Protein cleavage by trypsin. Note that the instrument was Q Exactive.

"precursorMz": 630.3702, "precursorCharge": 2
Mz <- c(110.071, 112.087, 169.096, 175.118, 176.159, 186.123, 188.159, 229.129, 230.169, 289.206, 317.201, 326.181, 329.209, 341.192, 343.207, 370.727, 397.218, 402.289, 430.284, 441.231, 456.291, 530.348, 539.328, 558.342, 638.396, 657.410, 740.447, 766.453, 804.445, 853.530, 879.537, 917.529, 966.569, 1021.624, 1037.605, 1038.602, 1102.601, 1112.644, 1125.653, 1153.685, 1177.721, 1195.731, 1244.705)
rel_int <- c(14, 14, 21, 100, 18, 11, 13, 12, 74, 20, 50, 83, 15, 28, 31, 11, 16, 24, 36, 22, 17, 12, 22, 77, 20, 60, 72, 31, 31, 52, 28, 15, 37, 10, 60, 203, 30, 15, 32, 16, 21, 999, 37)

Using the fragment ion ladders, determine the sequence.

The precursor ion at m/z 630.3702 carries charge 2+, so its neutral mass is 1258.726 Da.

y ladder from the C-terminus, baseline water + proton = 19.018:
y1 175.118: +156.100 = R
y3 343.207: +168.089 = possibly A + P (order not shown)
y4 456.291: +113.084 = L/I
End of the y ladder to MH+: 803.44 = residues left unassigned

b ladder as read from the N-terminus, with a proton (1.007) as the base:
b1 317.201: +316.194 = S with the terminal +229.16
b2 430.284: +113.083 = L/I
b3 558.342: +128.058 = Q
b4 657.410: +99.068 = V
b5 804.445: +147.035 = M(+15.99)
b6 917.529: +113.084 = L/I
The last b ion falls 324.19 short of MH+ minus water, which corresponds to residues left unassigned

Result: (+229.16)-SLQVM(+15.99)L<168.089>R, incomplete where a mass is shown. I and L are not distinguished.

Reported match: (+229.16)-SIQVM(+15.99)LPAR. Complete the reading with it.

168.089 = PA (calculated 168.090)
Whole peptide: calculated 1258.727 Da, measured 1258.726.

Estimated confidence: very high
Annotated peaks: 175.118 y1+; 326.181 y3-NH3+; 558.342 b3+; 230.169 whole tag; 740.447 b5-CH4SO+; 657.410 b4+; 853.530 b6-CH4SO+; 317.201 b1+; 430.284 b2+; 766.453 y7-CH4SO+; 804.445 b5+; 343.207 y3+; 879.537 y8-CH4SO+; 402.289 a2+; 539.328 y5-CH4SO+; 638.396 y6-CH4SO+; 289.206 a1+; 456.291 y4+; 917.529 b6+; 112.087 imm R-NH3; 530.348 a3+; 229.129 y2-NH3+; 1021.624 b8-CH4SO+